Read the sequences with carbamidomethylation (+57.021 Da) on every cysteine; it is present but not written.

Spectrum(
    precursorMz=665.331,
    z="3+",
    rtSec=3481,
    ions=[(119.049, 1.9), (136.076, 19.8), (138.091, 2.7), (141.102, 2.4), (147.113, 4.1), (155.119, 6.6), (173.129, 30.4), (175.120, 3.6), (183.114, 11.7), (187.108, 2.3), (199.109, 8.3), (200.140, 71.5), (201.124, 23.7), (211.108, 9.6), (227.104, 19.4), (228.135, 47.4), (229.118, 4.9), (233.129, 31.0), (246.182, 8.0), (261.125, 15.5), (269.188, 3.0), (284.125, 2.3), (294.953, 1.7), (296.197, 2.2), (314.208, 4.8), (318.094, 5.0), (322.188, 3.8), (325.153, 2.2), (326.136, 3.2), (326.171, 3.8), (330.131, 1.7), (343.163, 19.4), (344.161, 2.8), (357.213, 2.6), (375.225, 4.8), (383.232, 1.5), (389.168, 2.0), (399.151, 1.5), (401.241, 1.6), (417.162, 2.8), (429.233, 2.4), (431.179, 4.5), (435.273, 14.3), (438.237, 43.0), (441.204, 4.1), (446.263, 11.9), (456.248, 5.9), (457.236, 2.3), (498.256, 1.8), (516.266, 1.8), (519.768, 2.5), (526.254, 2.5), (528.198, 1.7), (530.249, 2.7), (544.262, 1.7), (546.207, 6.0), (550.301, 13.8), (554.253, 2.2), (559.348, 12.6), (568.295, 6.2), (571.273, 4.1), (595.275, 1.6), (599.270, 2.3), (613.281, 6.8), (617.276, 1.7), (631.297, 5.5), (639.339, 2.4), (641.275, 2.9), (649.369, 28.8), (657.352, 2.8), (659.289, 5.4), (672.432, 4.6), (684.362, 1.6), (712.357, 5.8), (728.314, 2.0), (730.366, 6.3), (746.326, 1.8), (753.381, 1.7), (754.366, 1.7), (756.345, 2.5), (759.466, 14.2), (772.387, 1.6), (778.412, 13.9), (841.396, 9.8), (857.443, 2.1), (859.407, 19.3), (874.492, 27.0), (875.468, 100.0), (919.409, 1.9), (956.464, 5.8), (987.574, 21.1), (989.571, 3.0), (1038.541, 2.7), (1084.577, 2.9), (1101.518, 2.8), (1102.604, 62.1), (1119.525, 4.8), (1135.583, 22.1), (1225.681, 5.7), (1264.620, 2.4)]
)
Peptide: SLLSDDVEPYPEVDIFR
Confidence in the match: confident
Chemical formula: C90H136N20O31
Calculated mass: 1992.9680 Da
Share of listed intensity explained: 55%
Cleavages seen: 15 of 16
Taxon: Homo sapiens
Precursor neutral mass: 1992.971 Da
Marked peaks: 136.076 = Imm-Y; 173.129 = a2; 175.120 = y1; 183.114 = b2-18; 199.109 = internal EP-28; 201.124 = b2; 211.108 = internal VE-18; 227.104 = internal EP; 229.118 = internal VE; 233.129 = internal PY-28; 261.125 = internal PY; 296.197 = b3-18; 314.208 = b3; 318.094 = internal SDD; 322.188 = y2; 326.171 = internal VEP; 330.131 = internal DDV; 383.232 = b4-18; 401.241 = b4; 417.162 = internal SDDV; 429.233 = y7-18^2+; 431.179 = internal LSDD; 435.273 = y3; 438.237 = y7^2+; 498.256 = b5-18; 516.266 = b5; 519.768 = y8^2+; 550.301 = y4; 568.295 = y9^2+; 613.281 = b6-18; 631.297 = b6; 649.369 = y5; 712.357 = b7-18; 730.366 = b7; 778.412 = y6; 841.396 = b8-18; 859.407 = b8; 875.468 = y7; 956.464 = b9; 1101.518 = b10-18; 1119.525 = b10; 1135.583 = y9; 1264.620 = y10

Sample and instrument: Sample organism: Homo sapiens. Precursor fragmentation: HCD.